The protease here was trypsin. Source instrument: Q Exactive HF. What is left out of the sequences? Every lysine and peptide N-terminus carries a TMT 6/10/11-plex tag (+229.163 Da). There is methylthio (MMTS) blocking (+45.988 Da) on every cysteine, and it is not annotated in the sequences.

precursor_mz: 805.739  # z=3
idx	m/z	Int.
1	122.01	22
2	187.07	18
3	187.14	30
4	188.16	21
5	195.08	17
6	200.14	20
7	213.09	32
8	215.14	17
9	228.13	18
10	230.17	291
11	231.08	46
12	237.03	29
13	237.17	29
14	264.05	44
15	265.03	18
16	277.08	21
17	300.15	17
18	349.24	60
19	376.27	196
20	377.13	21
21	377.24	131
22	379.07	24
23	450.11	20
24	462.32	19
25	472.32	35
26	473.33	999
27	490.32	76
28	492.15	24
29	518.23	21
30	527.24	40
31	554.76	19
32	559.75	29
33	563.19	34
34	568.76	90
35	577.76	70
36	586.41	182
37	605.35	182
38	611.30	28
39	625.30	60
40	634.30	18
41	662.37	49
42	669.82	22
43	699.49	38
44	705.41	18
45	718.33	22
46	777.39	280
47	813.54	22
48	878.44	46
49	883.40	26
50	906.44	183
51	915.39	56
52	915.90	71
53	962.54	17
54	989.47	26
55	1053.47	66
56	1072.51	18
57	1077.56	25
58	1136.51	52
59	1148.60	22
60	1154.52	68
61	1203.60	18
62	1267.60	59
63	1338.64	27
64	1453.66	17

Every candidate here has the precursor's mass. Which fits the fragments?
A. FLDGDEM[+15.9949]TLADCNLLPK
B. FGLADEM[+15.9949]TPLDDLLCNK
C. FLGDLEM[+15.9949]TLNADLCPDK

A - FLDGDEM[+15.9949]TLADCNLLPK. Matching the b and y ions to the spectrum gives 20 for A, 4 for B and 4 for C.

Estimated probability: 0.99
Ions assigned:
m/z 187.07: int AD
m/z 187.14: int TL-CO
m/z 200.14: int NL-CO
m/z 215.14: int TL
m/z 228.13: int NL
m/z 230.17: cleaved tag
m/z 237.03: int DC-CO
m/z 237.17: y2²⁺
m/z 264.05: int CN
m/z 265.03: int DC
m/z 277.08: int EM[+15.9949]
m/z 300.15: int LAD
m/z 349.24: a1
m/z 376.27: y1
m/z 377.13: int CNL
m/z 377.24: b1
m/z 379.07: int DCN
m/z 450.11: int ADCN
m/z 462.32: a2
m/z 473.33: y2
m/z 490.32: b2
m/z 492.15: int DCNL
m/z 586.41: y3
m/z 605.35: b3
m/z 662.37: b4
m/z 699.49: y4
m/z 777.39: b5
m/z 813.54: y5
m/z 878.44: a6
m/z 906.44: b6
m/z 962.54: y6
m/z 989.47: b7-CH4SO
m/z 1053.47: b7
m/z 1077.56: y7
m/z 1136.51: b8-H2O
m/z 1148.60: y8
m/z 1154.52: b8
m/z 1203.60: b9-CH4SO
m/z 1267.60: b9
m/z 1338.64: b10
m/z 1453.66: b11